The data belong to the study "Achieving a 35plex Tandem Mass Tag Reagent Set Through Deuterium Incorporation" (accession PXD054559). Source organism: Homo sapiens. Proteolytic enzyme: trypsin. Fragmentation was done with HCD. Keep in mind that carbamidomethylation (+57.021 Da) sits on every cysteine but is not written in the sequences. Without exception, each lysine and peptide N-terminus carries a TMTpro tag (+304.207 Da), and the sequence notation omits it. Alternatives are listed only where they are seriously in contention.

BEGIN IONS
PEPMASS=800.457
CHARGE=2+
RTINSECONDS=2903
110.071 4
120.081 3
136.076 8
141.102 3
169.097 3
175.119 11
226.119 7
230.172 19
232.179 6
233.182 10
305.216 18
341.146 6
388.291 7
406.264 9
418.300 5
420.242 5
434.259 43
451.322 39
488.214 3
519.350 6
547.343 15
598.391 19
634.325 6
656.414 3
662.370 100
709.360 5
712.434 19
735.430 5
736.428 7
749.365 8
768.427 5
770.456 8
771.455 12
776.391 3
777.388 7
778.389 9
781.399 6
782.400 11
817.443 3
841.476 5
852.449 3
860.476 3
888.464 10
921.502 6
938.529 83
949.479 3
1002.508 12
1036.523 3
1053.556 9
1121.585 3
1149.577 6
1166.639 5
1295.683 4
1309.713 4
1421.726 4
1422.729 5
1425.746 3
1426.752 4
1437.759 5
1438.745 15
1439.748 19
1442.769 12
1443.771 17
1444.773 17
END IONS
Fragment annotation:
y1 +K: 451.322
y2 +F: 598.391
y3 +N: 712.434
y4 +E: 841.476
y5 +P: 938.529
y6 +D: 1053.556
y7 +I: 1166.639
b1 +E: 434.259
b2 +I: 547.343
b3 +D: 662.370
b5 +PE: 888.464
b6 +N: 1002.508
b7 +F: 1149.577
y5-NH3: 921.502
y6-NH3: 1036.523
a1: 406.264
a2: 519.350
a5: 860.476
a7: 1121.585
int(PEN): 341.146
int(PENF): 488.214
immonium F: 120.081
tag ion: 305.216
Proposed sequence: EIDPENFK (fairly confident)
PTMs: only the fixed ones
Theoretical neutral mass: 1598.8801 Da
Share of listed intensity explained: 59%
Bonds covered: 7 of 7
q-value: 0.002
Precursor neutral mass: 1598.899 Da